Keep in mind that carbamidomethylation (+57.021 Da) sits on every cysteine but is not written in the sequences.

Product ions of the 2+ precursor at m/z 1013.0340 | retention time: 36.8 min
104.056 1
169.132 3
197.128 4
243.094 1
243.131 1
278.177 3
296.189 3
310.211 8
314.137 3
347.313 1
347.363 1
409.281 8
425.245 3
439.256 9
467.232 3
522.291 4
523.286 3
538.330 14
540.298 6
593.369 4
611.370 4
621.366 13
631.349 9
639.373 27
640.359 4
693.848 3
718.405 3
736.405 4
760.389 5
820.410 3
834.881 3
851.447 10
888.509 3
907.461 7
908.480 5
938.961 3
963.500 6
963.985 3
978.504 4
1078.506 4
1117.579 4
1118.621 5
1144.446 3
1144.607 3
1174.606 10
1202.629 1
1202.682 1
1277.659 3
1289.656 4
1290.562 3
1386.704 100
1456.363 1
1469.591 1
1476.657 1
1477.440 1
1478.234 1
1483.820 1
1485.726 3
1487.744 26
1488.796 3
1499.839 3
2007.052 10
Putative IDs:
- VPVLETPDGPIFESNAIAR (confidence 98%)
Chemical formula: C91H145N23O29
Monoisotopic mass: 2024.0579 Da
Share of listed intensity explained: 75%
Bond coverage: 11 of 18
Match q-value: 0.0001
From protein: Elongation factor 1-gamma like (CEY00_Acc05133, A0A2R6RPE0)
Location: 51-69
Organism: Actinidia chinensis
Precursor neutral mass: 2024.053 Da
Residues the ladder does not order: V3-L4, P10-I11, S14-R19
Fragment ions:
- a2, 169.132
- b2, 197.128
- int. PVL, 310.211
- int. TPD, 314.137
- b4, 409.281
- int. PVLE, 439.256
- b5, 538.330
- int. PVLET, 540.298
- b6-H2O, 621.366
- y6, 631.349
- b6, 639.373
- y13++, 693.848
- b7-H2O, 718.405
- y7, 760.389
- b8, 851.447
- y8, 907.461
- b9, 908.480
- y18++, 963.500
- y10, 1117.579
- b11, 1118.621
- y11, 1174.606
- y12, 1289.656
- y13, 1386.704
- y14, 1487.744

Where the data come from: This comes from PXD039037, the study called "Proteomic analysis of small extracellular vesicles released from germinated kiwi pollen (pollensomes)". Source species: Actinidia chinensis. Experimental condition: material: extracellular vesicles from pollen; treatment: germinated pollen; medium: germination medium (10% sucrose, boric acid, calcium nitrate). The digestion used trypsin. Recorded on TripleTOF 6600.